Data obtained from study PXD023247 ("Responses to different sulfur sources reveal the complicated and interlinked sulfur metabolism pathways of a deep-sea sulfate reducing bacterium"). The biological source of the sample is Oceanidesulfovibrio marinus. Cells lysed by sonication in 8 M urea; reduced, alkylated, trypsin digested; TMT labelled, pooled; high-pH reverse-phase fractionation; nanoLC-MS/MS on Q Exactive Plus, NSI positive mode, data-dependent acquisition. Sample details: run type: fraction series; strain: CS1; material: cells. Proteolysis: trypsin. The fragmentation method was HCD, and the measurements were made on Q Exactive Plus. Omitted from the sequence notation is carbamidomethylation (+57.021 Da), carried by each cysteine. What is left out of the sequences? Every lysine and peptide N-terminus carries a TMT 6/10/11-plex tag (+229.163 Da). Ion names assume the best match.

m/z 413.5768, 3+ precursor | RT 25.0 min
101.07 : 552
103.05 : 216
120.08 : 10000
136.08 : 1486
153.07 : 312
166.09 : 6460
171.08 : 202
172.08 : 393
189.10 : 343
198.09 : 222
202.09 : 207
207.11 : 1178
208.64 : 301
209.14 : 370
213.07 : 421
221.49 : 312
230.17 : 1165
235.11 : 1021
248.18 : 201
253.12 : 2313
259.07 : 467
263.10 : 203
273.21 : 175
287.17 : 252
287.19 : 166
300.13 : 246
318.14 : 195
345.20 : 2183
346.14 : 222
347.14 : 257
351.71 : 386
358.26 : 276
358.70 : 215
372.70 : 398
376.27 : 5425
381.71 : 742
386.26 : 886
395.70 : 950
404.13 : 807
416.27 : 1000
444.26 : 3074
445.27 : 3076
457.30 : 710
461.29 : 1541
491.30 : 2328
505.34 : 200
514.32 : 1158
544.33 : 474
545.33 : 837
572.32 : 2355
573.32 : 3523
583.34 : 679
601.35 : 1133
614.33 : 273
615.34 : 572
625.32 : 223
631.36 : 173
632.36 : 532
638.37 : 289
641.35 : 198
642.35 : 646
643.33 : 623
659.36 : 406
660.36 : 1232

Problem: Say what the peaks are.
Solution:
120.08 → immonium F
230.17 → cleaved tag
287.19 → b1
358.26 → a2
376.27 → y1
386.26 → b2
457.30 → b3
491.30 → y2
514.32 → b4
583.34 → b5-H2O
601.35 → b5
638.37 → y3

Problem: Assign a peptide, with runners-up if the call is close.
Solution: GVAGSFDK
ID confidence: 0.99